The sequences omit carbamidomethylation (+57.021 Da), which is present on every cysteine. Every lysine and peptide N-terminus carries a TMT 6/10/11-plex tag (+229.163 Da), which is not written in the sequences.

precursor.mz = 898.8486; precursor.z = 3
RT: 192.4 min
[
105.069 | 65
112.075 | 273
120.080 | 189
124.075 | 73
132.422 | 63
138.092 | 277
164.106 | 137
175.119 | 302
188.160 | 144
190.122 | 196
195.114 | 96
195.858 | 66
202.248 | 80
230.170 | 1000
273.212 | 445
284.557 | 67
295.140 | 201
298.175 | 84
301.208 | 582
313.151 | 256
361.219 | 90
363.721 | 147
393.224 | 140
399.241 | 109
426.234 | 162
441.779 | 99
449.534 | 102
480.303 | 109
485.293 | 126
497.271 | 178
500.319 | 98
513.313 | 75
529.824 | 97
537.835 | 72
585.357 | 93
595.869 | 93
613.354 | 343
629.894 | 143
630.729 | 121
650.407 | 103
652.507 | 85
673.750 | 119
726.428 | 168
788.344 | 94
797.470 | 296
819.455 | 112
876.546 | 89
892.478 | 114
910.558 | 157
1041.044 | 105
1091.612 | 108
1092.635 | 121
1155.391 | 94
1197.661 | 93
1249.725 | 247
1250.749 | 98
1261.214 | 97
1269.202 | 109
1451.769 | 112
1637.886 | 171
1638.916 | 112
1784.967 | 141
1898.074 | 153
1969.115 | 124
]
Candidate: APSQLALFSVSDKTGLVEFAR - secure, 99%
Chemical formula: C117[13C]8H202N28[15N]2O35 | Calculated monoisotopic mass: 2693.5158 Da | Matched intensity: 57% | Bonds covered: 11 of 20 | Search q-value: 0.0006 | Protein: Bifunctional purine biosynthesis protein ATIC (Atic, Q9CWJ9) | Residues whose order the peaks leave open: P2-S3, S9-D12, T14-E18, F19-A20
Fragment annotation: 175.119 y1, 393.224 y3, 892.478 y8, 1249.725 y9, 1637.886 y13, 819.455 y13^2, 1784.967 y14, 1898.074 y15, 1969.115 y16, 1197.661 y20^2, 301.208 b1, 485.293 b3, 613.354 b4, 726.428 b5, 797.470 b6, 910.558 b7, 273.212 a1, 585.357 a4, 295.140 internal-PSQ-H2O, 313.151 internal-PSQ, 426.234 internal-PSQL, 497.271 internal-PSQLA, 120.080 immonium F, 230.170 cleaved tag

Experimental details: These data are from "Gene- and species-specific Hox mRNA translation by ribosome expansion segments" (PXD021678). Sample source (organism): Mus musculus. The study asks how a stem-loop in the 5' UTR of mouse Hoxa9 mRNA recruits ribosomes through rRNA expansion segment ES9S. RNA-protein complexes were pulled down with 4xS1m-aptamer fusion RNAs (Hoxa9 elements P3 and P4 in C3H/10T1/2 cell lysate; Hoxa9 IRES180 and an unrelated viral IRES in E11.5 embryo lysate) against an aptamer-only control, and quantified by TMT 6plex. The proteins had been digested by trypsin. Fragmentation by HCD; spectra measured on LTQ Orbitrap Elite.